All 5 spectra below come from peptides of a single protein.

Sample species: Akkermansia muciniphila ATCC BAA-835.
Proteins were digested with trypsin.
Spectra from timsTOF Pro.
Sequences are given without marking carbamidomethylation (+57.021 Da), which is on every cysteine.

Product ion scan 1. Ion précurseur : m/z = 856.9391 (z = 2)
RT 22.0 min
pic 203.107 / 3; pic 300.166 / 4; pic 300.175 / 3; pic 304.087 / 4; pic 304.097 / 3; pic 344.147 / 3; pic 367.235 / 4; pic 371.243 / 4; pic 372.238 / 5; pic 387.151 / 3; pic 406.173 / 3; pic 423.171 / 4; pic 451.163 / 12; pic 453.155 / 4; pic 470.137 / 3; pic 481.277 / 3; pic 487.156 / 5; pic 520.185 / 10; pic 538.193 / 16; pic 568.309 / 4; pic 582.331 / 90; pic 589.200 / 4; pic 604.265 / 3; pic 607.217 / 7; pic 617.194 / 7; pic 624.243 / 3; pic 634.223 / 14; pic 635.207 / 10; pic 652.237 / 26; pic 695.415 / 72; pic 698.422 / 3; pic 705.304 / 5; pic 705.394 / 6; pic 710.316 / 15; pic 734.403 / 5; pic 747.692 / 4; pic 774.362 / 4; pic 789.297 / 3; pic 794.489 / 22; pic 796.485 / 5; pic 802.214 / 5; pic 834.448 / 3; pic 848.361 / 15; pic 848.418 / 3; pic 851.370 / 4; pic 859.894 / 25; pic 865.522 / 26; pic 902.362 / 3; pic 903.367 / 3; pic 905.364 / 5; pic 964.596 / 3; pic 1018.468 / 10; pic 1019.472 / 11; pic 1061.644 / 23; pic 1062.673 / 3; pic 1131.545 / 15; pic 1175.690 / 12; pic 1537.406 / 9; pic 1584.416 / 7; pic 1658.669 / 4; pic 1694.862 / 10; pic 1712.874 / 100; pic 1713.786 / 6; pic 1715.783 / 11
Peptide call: DMGFSNPVAVIPNPVR (99%)
Interpreted peaks:
* 371.243 = y3 +PVR
* 582.331 = y5 +PN
* 695.415 = y6 +I
* 794.489 = y7 +V
* 865.522 = y8 +A
* 964.596 = y9 +V
* 1061.644 = y10 +P
* 1175.690 = y11 +N
* 705.394 = y13 2+ +FS
* 304.097 = b3 +DMG
* 451.163 = b4 +F
* 538.193 = b5 +S
* 652.237 = b6 +N
* 848.361 = b8 +PV
* 1018.468 = b10 +AV
* 1131.545 = b11 +I
* 520.185 = b5-H2O
* 634.223 = b6-H2O
* 635.207 = b6-NH3
* 902.362 = b9-NH3
* 423.171 = a4
* 624.243 = a6
* 848.418 = precursor-NH3 2+
* 1712.874 = precursor
* 367.235 = internal PVAV
* 406.173 = internal GFSN
* 903.367 = b9-NH3 M+1
* 1019.472 = b10 M+1

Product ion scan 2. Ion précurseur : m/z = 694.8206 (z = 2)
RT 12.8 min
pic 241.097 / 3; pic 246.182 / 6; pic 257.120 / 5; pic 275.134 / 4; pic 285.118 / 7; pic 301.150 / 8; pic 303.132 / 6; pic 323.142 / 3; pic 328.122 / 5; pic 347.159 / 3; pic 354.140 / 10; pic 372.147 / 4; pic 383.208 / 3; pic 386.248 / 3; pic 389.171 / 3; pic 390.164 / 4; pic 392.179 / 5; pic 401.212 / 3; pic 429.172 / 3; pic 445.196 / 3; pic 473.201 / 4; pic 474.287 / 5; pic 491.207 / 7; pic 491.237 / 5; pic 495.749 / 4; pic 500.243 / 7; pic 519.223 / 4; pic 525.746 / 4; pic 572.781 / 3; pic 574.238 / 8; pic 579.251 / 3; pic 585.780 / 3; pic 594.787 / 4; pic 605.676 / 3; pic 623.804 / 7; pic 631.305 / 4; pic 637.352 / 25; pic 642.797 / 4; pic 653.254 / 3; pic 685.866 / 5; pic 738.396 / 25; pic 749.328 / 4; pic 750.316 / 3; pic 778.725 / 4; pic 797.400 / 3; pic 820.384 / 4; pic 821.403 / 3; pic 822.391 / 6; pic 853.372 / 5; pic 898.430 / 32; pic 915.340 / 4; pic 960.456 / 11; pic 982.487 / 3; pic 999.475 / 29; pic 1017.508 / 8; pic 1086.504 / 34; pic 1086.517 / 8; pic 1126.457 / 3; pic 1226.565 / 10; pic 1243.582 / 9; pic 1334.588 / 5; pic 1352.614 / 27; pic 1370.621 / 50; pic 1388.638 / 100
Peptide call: SGGTSTCTYDLVK (99%)
Interpreted peaks:
* 246.182 = y2 +VK
* 474.287 = y4 +DL
* 637.352 = y5 +Y
* 738.396 = y6 +T
* 898.430 = y7 +C
* 999.475 = y8 +T
* 500.243 = y8 2+
* 1086.517 = y9 +S
* 303.132 = b4
* 390.164 = b5 +S
* 491.207 = b6 +T
* 915.340 = b9 +CTY
* 491.237 = y8-H2O 2+
* 585.780 = y10-NH3 2+
* 1226.565 = y11-H2O
* 642.797 = y12-NH3 2+
* 285.118 = b4-H2O
* 372.147 = b5-H2O
* 473.201 = b6-H2O
* 275.134 = a4
* 1388.638 = precursor
* 392.179 = internal YDL

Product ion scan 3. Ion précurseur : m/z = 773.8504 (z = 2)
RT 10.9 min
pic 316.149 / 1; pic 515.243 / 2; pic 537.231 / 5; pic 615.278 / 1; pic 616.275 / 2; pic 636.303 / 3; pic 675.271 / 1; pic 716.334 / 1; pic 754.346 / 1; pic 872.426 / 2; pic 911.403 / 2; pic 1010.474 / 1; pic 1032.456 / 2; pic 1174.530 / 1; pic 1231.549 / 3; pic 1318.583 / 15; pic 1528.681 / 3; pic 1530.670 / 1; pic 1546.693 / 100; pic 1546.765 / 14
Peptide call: DISGAACVHVTCEK (99%)
Interpreted peaks:
* 537.231 = y4
* 636.303 = y5 +V
* 872.426 = y7 +VH
* 1032.456 = y8 +C
* 1174.530 = y10 +AA
* 1231.549 = y11 +G
* 616.275 = y11 2+
* 1318.583 = y12 +S
* 716.334 = y13 2+ +I
* 316.149 = b3 +DIS
* 515.243 = b6 +GAA
* 675.271 = b7 +C
* 911.403 = b9 +VH
* 1010.474 = b10 +V
* 1546.693 = precursor

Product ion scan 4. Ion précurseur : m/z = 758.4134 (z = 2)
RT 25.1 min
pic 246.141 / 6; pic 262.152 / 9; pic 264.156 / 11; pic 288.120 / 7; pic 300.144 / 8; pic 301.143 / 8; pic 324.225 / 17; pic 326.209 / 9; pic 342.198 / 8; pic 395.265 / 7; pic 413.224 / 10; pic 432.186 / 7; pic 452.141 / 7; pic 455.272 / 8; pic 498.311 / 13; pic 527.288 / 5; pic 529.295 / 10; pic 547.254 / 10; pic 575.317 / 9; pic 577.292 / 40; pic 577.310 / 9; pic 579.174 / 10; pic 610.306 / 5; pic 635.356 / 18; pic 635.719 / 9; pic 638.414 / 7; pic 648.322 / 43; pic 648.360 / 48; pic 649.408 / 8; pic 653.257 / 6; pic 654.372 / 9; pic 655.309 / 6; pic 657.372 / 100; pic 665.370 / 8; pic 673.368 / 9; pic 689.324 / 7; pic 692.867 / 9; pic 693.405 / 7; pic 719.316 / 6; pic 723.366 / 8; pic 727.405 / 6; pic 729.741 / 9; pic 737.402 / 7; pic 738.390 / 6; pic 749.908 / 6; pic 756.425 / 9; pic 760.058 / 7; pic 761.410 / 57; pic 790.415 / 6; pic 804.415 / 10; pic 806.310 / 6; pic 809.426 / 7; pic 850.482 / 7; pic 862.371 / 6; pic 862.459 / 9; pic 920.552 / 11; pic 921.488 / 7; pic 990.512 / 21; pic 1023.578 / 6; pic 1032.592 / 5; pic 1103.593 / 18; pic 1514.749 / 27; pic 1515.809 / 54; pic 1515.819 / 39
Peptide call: MAPILQTIASLDSR (99%)
Interpreted peaks:
* 262.152 = y2 +SR
* 577.292 = y5 +SLD
* 648.322 = y6 +A
* 761.410 = y7 +I
* 862.459 = y8 +T
* 990.512 = y9 +Q
* 1103.593 = y10 +L
* 657.372 = y12 2+ +PI
* 413.224 = b4
* 654.372 = b6 +LQ
* 648.360 = y12-H2O 2+
* 737.402 = b7-H2O
* 738.390 = b7-NH3
* 850.482 = b8-H2O
* 749.908 = precursor-NH3 2+
* 1515.809 = precursor
* 324.225 = internal PIL
* 395.265 = internal APIL

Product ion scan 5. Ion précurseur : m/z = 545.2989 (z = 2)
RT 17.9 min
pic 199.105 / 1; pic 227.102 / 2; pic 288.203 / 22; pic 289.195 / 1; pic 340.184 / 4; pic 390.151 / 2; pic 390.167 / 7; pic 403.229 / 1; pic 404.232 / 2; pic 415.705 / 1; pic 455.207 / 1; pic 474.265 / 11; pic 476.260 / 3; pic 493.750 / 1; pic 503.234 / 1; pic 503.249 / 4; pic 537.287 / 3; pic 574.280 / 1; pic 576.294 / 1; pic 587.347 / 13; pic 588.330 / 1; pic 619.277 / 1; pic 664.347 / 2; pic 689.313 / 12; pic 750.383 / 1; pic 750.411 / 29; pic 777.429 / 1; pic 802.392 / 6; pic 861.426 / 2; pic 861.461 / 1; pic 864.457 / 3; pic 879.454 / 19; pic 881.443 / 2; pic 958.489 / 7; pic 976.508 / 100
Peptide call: IPEYLADIR (99%)
Interpreted peaks:
* 288.203 = y2 +IR
* 403.229 = y3 +D
* 474.265 = y4 +A
* 587.347 = y5 +L
* 750.411 = y6 +Y
* 879.454 = y7 +E
* 976.508 = y8 +P
* 340.184 = b3 +IPE
* 503.249 = b4 +Y
* 802.392 = b7 +LAD
* 958.489 = y8-H2O
* 227.102 = internal PE
* 390.167 = internal PEY
* 689.313 = internal PEYLAD

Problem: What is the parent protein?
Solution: Glycosyl transferase group 1 (Amuc_2089, B2UPM0).

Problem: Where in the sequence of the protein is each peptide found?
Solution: MAPILQTIASLDSR (1-14), SGGTSTCTYDLVK (15-27), DISGAACVHVTCEK (141-154), DMGFSNPVAVIPNPVR (161-176), IPEYLADIR (177-185).

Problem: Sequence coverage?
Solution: 17% of the protein: 66 of 379 residues.